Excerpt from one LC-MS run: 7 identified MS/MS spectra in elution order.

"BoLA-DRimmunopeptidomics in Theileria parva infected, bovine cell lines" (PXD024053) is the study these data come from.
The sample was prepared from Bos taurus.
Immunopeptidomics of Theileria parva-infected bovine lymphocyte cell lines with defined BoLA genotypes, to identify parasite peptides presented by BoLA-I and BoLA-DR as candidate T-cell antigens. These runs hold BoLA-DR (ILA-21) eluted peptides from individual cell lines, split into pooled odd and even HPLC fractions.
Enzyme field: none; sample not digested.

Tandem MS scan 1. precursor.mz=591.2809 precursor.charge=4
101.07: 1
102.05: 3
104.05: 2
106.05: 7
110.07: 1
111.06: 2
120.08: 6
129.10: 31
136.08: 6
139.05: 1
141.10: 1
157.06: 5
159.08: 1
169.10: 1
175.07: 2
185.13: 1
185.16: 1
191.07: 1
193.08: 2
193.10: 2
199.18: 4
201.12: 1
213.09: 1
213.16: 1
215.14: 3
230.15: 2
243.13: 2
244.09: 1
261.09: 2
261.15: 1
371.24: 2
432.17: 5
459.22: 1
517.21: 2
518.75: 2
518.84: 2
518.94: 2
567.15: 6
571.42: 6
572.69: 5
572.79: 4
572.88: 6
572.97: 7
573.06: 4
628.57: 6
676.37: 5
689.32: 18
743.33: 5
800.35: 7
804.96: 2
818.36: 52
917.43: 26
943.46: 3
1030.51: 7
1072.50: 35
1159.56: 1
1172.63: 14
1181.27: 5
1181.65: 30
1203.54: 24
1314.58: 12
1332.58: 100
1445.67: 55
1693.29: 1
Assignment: RKGEDQTQEMELVETRPSGDG
Conf.: high, 90%
Mods: none | Formula: C94H156N30O39S | Backbone bonds with an ion: 9 of 20 | Order not fixed by the main ion series: R1-Q8, T15-R16, P17-G19, D20-G21
Assigned peaks:
| m/z | ion |
|---|---|
| 101.07 | Q immonium |
| 102.05 | E immonium |
| 104.05 | M immonium |
| 185.16 | internal LV-CO |
| 191.07 | y2 |
| 213.16 | internal LV |
| 215.14 | internal EL-CO |
| 243.13 | internal EL |
| 244.09 | internal DQ |
| 261.09 | internal EM |
| 432.17 | y5 |
| 459.22 | y9 2+ |
| 689.32 | y7 |
| 800.35 | y8-H2O |
| 818.36 | y8 |
| 917.43 | y9 |
| 943.46 | b8 |
| 1030.51 | y10 |
| 1072.50 | b9 |
| 1159.56 | y11 |
| 1203.54 | b10 |
| 1314.58 | b11-H2O |
| 1332.58 | b11 |
| 1445.67 | b12 |

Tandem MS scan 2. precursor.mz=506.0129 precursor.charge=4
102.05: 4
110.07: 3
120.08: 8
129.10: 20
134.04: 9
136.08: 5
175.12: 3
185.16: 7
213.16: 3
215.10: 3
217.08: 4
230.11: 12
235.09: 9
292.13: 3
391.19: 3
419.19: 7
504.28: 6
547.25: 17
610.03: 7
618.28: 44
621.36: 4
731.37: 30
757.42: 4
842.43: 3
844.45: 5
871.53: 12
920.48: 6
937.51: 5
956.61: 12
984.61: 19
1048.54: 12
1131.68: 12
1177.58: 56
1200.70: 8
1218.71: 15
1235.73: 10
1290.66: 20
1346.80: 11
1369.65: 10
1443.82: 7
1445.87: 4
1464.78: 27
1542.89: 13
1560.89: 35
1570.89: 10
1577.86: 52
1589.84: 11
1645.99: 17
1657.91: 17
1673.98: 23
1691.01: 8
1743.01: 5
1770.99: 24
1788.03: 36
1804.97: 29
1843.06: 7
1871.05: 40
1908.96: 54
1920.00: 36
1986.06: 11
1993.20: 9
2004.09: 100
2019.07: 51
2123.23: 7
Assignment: KDKAQSVYQELLAQEDR
Conf.: very high, 99%
Mods: none | Formula: C86H141N25O31 | Backbone bonds with an ion: 9 of 16 | Order not fixed by the main ion series: K1-V7, E15-D16
Assigned peaks:
| m/z | ion |
|---|---|
| 102.05 | E immonium |
| 136.08 | Y immonium |
| 175.12 | y1 |
| 419.19 | y3 |
| 547.25 | y4 |
| 618.28 | y5 |
| 731.37 | y6 |
| 757.42 | b7 |
| 844.45 | y7 |
| 920.48 | b8 |
| 1048.54 | b9 |
| 1177.58 | b10 |
| 1290.66 | b11 |
Apparently also in the isolation window: SRRKLMVIFSKVDLNTD, charge 4, m/z 506.29; its peaks: y1 134.04, y2 235.09, b7 871.53, b8 984.61, b9 1131.68, b10 1218.71, b11 1346.80, b12 1445.87, b13 1560.89, b14 1673.98, b15 1788.03

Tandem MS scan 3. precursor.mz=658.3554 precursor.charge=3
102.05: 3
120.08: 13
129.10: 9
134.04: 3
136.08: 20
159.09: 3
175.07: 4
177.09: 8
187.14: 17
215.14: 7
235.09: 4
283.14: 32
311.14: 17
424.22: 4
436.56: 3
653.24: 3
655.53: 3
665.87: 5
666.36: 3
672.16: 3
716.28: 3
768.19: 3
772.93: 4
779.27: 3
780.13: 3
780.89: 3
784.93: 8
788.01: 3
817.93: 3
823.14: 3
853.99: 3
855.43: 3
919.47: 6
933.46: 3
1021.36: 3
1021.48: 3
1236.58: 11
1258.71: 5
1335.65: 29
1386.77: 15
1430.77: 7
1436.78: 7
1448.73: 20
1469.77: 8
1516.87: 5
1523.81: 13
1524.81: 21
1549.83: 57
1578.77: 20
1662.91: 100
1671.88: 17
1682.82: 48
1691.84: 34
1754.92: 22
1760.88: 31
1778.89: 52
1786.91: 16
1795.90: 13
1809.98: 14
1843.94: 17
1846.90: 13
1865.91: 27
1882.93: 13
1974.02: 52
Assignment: YFLYQQQGRLDKLTVT
Conf.: high, 90%
Mods: none | Formula: C91H141N23O26 | Backbone bonds with an ion: 6 of 15 | Order not fixed by the main ion series: Q6-T14, V15-T16
Assigned peaks:
| m/z | ion |
|---|---|
| 102.05 | y1-H2O |
| 120.08 | F immonium |
| 136.08 | Y immonium |
| 283.14 | a2 |
| 311.14 | b2 |
| 424.22 | b3 |
| 1258.71 | y11 |
| 1386.77 | y12 |
| 1549.83 | y13 |
| 1662.91 | y14 |
| 1754.92 | b14 |
| 1809.98 | y15 |

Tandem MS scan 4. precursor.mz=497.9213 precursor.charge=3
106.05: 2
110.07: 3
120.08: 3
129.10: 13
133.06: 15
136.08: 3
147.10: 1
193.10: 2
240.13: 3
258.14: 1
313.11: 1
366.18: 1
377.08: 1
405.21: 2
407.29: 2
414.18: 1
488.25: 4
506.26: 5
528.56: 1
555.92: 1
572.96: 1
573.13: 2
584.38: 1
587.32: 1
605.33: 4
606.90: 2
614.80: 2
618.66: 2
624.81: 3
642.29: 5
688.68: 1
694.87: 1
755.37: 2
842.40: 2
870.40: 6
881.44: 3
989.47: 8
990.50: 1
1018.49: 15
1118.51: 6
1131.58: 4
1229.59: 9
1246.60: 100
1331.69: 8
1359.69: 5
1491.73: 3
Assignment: KEFTVFEHIDIN
Conf.: very high, 99%
Mods: none | Formula: C69H102N16O21 | Backbone bonds with an ion: 9 of 11 | Order not fixed by the main ion series: K1-E2, F6-E7
Assigned peaks:
| m/z | ion |
|---|---|
| 110.07 | H immonium |
| 120.08 | F immonium |
| 133.06 | y1 |
| 240.13 | b2-H2O |
| 258.14 | b2 |
| 366.18 | internal HID |
| 405.21 | b3 |
| 414.18 | internal FEH |
| 488.25 | b4-H2O |
| 506.26 | b4 |
| 587.32 | b5-H2O |
| 605.33 | b5 |
| 614.80 | b10-H2O 2+ |
| 870.40 | y7-NH3 |
| 881.44 | b7 |
| 990.50 | a8 |
| 1018.49 | b8 |
| 1131.58 | b9 |
| 1229.59 | b10-NH3 |
| 1246.60 | b10 |
| 1331.69 | a11 |
| 1359.69 | b11 |

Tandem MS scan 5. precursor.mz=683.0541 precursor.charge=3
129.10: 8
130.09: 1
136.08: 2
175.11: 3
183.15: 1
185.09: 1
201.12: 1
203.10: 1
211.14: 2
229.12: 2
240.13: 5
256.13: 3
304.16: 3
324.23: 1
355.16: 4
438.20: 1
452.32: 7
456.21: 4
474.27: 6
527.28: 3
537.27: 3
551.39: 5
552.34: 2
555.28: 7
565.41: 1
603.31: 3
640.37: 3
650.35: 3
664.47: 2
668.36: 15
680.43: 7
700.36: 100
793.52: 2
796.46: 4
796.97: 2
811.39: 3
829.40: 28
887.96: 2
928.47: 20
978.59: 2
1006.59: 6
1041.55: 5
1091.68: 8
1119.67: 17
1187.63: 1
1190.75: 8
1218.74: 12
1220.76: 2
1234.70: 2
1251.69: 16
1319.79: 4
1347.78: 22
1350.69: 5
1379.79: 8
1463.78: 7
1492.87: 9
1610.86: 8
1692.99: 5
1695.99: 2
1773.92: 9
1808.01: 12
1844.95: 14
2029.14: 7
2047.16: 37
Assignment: (pyro)-QKDTVIKPLLVEPEGIER
Conf.: very high, 99%
Mods: cyclisation to pyroglutamate on the N-terminus | Formula: C92H155N23O29 | Backbone bonds with an ion: 13 of 17 | Order not fixed by the main ion series: Q1-K2, P8-L9, G15-I16, E17-R18
Assigned peaks:
| m/z | ion |
|---|---|
| 183.15 | internal PL-CO |
| 201.12 | internal TV |
| 211.14 | internal PL |
| 229.12 | internal VE |
| 240.13 | b2 |
| 304.16 | y2 |
| 324.23 | internal PLL |
| 355.16 | b3 |
| 438.20 | b4-H2O |
| 452.32 | internal IKPL |
| 456.21 | b4 |
| 474.27 | y4 |
| 527.28 | a5 |
| 537.27 | b5-H2O |
| 552.34 | internal PLLVE |
| 555.28 | b5 |
| 603.31 | y5 |
| 640.37 | a6 |
| 650.35 | b6-H2O |
| 668.36 | b6 |
| 700.36 | y6 |
| 796.46 | b7 |
| 811.39 | y7-H2O |
| 829.40 | y7 |
| 928.47 | y8 |
| 978.59 | a9 |
| 1006.59 | b9 |
| 1041.55 | y9 |
| 1091.68 | a10 |
| 1119.67 | b10 |
| 1190.75 | a11 |
| 1218.74 | b11 |
| 1251.69 | y11 |
| 1319.79 | a12 |
| 1347.78 | b12 |
| 1379.79 | y12 |
| 1492.87 | y13 |
| 1692.99 | y15 |
| 1808.01 | y16 |

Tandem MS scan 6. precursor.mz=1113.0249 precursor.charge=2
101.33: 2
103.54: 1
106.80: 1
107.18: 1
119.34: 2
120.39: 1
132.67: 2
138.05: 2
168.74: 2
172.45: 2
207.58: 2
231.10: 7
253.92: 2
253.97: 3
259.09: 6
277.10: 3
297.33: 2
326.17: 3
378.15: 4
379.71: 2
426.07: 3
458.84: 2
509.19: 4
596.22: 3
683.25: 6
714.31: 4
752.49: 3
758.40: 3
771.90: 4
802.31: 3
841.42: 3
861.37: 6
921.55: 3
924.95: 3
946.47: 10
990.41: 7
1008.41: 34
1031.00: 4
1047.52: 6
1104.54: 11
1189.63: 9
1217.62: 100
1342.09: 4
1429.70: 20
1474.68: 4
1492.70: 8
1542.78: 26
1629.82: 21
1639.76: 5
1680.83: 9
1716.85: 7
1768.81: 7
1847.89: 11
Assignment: ISQQEFGRTGLPDLSSMTEE
Conf.: very high, 99%
Mods: none | Formula: C93H149N25O36S | Backbone bonds with an ion: 13 of 19 | Order not fixed by the main ion series: I1-Q4, G7-R8, P12-D13
Assigned peaks:
| m/z | ion |
|---|---|
| 231.10 | internal TE |
| 259.09 | y2-H2O |
| 277.10 | y2 |
| 326.17 | internal LPD |
| 378.15 | y3 |
| 509.19 | y4 |
| 596.22 | y5 |
| 683.25 | y6 |
| 771.90 | b14 2+ |
| 946.47 | b8 |
| 990.41 | y9-H2O |
| 1008.41 | y9 |
| 1047.52 | b9 |
| 1104.54 | b10 |
| 1189.63 | a11 |
| 1217.62 | b11 |
| 1429.70 | b13 |
| 1474.68 | y14-H2O |
| 1492.70 | y14 |
| 1542.78 | b14 |
| 1629.82 | b15 |
| 1639.76 | y15 |
| 1716.85 | b16 |
| 1768.81 | y16 |
| 1847.89 | b17 |

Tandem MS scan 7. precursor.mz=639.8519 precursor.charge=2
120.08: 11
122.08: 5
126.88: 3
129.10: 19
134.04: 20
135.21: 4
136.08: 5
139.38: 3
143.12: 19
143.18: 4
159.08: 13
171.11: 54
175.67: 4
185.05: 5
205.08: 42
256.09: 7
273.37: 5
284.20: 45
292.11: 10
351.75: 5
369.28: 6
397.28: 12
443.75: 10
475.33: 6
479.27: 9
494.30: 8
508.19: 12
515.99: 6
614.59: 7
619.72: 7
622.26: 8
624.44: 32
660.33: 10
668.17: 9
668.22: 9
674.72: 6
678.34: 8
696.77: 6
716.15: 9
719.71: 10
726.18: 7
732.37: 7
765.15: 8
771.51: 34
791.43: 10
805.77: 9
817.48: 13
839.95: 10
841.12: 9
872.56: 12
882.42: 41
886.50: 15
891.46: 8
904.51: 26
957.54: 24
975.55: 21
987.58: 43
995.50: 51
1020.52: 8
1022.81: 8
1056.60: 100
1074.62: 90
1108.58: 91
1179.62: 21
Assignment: VALLKVFTDSAD
Conf.: very high, 99%
Mods: none | Formula: C58H95N13O19 | Backbone bonds with an ion: 10 of 11 | Order not fixed by the main ion series: K5-V6
Assigned peaks:
| m/z | ion |
|---|---|
| 120.08 | F immonium |
| 134.04 | y1 |
| 143.12 | a2 |
| 159.08 | internal SA |
| 171.11 | b2 |
| 205.08 | y2 |
| 284.20 | b3 |
| 292.11 | y3 |
| 369.28 | a4 |
| 397.28 | b4 |
| 494.30 | b9 2+ |
| 508.19 | y5 |
| 624.44 | b6 |
| 771.51 | b7 |
| 872.56 | b8 |
| 882.42 | y8 |
| 987.58 | b9 |
| 995.50 | y9 |
| 1056.60 | b10-H2O |
| 1074.62 | b10 |
| 1108.58 | y10 |
| 1179.62 | y11 |